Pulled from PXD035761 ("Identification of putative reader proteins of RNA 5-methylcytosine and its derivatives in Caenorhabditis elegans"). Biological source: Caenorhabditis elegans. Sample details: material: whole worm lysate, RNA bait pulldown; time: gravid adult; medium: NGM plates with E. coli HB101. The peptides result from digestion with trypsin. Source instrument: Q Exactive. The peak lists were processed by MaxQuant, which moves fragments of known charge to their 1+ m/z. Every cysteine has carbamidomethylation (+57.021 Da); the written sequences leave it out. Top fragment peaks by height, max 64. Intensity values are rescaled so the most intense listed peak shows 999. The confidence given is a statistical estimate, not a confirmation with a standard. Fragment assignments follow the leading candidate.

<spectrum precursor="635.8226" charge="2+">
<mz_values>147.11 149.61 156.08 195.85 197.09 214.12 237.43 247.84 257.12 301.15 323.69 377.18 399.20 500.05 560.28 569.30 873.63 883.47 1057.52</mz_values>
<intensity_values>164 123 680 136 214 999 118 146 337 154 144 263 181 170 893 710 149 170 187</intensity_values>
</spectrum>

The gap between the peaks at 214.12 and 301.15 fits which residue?
Difference 87.03, in line with serine (S) (residue mass 87.03).

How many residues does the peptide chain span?
It contains 13 residues.

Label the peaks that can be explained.
y1 (156.08); b2-NH3 (197.09); b2 (214.12); y2 (257.12); b3 (301.15); y4 (399.20); y6 (569.30); y9 (883.47); y11 (1057.52)

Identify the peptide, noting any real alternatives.
VNSSSQVAVAATH
Confidence: very strong, 99%